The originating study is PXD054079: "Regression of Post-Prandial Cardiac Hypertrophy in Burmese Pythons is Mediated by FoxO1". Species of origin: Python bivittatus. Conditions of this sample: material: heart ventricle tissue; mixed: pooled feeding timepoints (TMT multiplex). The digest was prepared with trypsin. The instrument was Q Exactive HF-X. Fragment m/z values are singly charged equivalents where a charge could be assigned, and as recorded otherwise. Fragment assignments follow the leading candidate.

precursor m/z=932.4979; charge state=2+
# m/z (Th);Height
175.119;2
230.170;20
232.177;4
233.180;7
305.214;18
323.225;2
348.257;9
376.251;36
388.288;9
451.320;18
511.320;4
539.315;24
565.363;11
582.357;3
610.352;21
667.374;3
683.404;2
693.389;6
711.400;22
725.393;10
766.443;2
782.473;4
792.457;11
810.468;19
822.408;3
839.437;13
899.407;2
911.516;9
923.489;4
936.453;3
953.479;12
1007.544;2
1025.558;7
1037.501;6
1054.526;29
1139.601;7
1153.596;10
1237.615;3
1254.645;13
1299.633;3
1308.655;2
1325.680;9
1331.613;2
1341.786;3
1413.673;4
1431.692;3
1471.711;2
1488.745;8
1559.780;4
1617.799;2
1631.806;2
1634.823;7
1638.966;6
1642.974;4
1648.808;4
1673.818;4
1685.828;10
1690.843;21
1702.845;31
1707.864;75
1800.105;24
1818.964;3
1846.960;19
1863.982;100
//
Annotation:
m/z 305.214: cleaved tag
m/z 348.257: a1
m/z 376.251: b1
m/z 451.320: y1
m/z 511.320: a2
m/z 539.315: b2
m/z 565.363: y2
m/z 582.357: a3
m/z 610.352: b3
m/z 683.404: a4
m/z 693.389: b4-18
m/z 711.400: b4
m/z 725.393: y3
m/z 782.473: a5
m/z 792.457: b5-18
m/z 810.468: b5
m/z 822.408: y4-17
m/z 839.437: y4
m/z 911.516: b6
m/z 923.489: parent-18^2+
m/z 936.453: y5-17
m/z 953.479: y5
m/z 1007.544: b7-18
m/z 1025.558: b7
m/z 1037.501: y6-17
m/z 1054.526: y6
m/z 1139.601: b8
m/z 1153.596: y7
m/z 1237.615: y8-17
m/z 1254.645: y8
m/z 1299.633: b9
m/z 1308.655: y9-17
m/z 1325.680: y9
m/z 1413.673: b10
m/z 1471.711: y10-17
m/z 1488.745: y10
m/z 1863.982: parent
Best hit: (+304.21)-AYATVTNNC(+57.02)NK(+304.21) (99%)
Modifications: a TMTpro tag on the N-terminus, carbamidomethylation on C9 and a TMTpro tag on K11
Elemental formula: C67[13C]14H132N18[15N]4O25S
Theoretical neutral mass: 1862.9806 Da
Mass error: +0.4 ppm
Matched intensity: 63%
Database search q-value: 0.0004
From protein: Titin (TTN, A0A9F5I8Y1)
Protein's organism: Python bivittatus
Neutral mass: 1862.981 Da
Order not shown by the fragments: none